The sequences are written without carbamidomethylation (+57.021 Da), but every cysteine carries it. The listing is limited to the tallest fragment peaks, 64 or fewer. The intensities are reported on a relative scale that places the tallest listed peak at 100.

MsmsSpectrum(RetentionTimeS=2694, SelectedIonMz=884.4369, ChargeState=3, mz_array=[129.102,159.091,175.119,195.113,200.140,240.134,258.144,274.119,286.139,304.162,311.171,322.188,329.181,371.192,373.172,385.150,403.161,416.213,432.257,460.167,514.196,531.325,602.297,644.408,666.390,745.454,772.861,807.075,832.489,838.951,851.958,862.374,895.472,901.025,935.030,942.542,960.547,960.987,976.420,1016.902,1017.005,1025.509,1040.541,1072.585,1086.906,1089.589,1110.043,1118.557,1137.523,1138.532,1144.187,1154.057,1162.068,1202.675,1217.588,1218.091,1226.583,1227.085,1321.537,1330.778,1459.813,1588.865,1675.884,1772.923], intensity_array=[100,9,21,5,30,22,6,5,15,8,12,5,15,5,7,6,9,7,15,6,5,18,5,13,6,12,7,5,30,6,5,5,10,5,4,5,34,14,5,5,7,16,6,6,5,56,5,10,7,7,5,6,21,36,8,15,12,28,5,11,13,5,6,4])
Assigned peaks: [(175.12, "y(1) +R"), (304.16, "y(2) +E"), (432.26, "y(3) +K"), (531.33, "y(4) +V"), (644.41, "y(5) +I"), (745.45, "y(6) +T"), (832.49, "y(7) +S"), (960.55, "y(8) +Q"), (1089.59, "y(9) +E"), (1202.68, "y(10) +L"), (1330.78, "y(11) +K"), (1459.81, "y(12) +E"), (1588.87, "y(13) +E"), (1675.88, "y(14) +S"), (895.47, "y(15)++ +N"), (960.99, "y(16)++ +M"), (1025.51, "y(17)++ +E"), (1118.56, "y(18)++ +W"), (1162.07, "y(19)++ +S"), (1226.58, "y(20)++ +E"), (200.14, "b(2) +AK"), (329.18, "b(3) +E"), (416.21, "b(4) +S"), (602.30, "b(5) +W"), (862.37, "b(7) +EM"), (976.42, "b(8) +N"), (1321.54, "b(11) +SEE"), (942.54, "y(8)-H2O"), (1017.01, "y(17)-NH3++"), (1110.04, "y(18)-NH3++"), (1217.59, "y(20)-H2O++"), (311.17, "b(3)-H2O"), (772.86, "b(13)-H2O++"), (240.13, "int. KE-H2O"), (258.14, "int. KE"), (274.12, "int. SW"), (371.19, "int. LEQ"), (385.15, "int. ESW-H2O"), (403.16, "int. ESW"), (460.17, "int. NSEE"), (159.09, "W immonium"), (1218.09, "y(20)-H2O++ 13C"), (1227.09, "y(20)++ 13C")]
Best hit: AKESWEMNSEEKLEQSTIVKER [0.99]
Modified residues: none
Elemental formula: C112H183N31O41S
Theoretical neutral mass: 2650.2908 Da
Precursor mass error: -0.7 ppm
Share of listed intensity explained: 73%
Source protein: Peptidyl-prolyl cis-trans isomerase FKBP4 (FKBP4, Q02790)
Protein positions: 255-276
Species: Homo sapiens
Measured neutral mass: 2650.289 Da
Order not shown by the fragments: A1-K2

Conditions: Biological source: Homo sapiens. Recorded for this sample: clinical group: histologically normal; time: fetal; material: ovary; extract: basic reversed-phase peptide fractionation; method: basic reversed-phase fractionation, LTQ Orbitrap Elite; fraction: 18. Digested with trypsin. Fragmentation: HCD.